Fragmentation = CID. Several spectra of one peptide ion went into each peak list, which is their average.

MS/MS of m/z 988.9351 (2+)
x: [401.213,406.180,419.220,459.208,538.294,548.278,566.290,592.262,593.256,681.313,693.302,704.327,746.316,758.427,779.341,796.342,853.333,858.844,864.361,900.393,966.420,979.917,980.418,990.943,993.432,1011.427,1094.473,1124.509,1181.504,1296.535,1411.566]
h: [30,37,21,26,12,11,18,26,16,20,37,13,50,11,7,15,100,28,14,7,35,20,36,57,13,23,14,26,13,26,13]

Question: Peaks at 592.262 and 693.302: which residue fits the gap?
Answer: Between the peaks lies a gap of 101.040, matching threonine (T), for which the residue mass is 101.048.

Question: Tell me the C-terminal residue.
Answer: Arginine, symbol R.

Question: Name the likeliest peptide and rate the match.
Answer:
* LFSAFDDSQIC[Carbamidomethyl]TWC[Carbamidomethyl]AR (0.99)

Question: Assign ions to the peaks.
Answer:
- 401.213: b4-H2O
- 406.180: y3
- 419.220: b4
- 538.294: a5
- 548.278: b5-H2O
- 566.290: b5
- 592.262: y4
- 593.256: y4 13C
- 681.313: b6
- 693.302: y5
- 796.342: b7
- 853.333: y6
- 858.844: y14++
- 966.420: y7
- 979.917: precursor-H2O++
- 980.418: precursor-NH3++
- 993.432: b9-H2O
- 1011.427: b9
- 1094.473: y8
- 1124.509: b10
- 1181.504: y9
- 1296.535: y10
- 1411.566: y11

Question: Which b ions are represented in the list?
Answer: b4, b5, b6, b7, b9 and b10.

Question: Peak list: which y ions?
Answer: y3, y4, y5, y6, y7, y8, y9, y10, y11 and y14.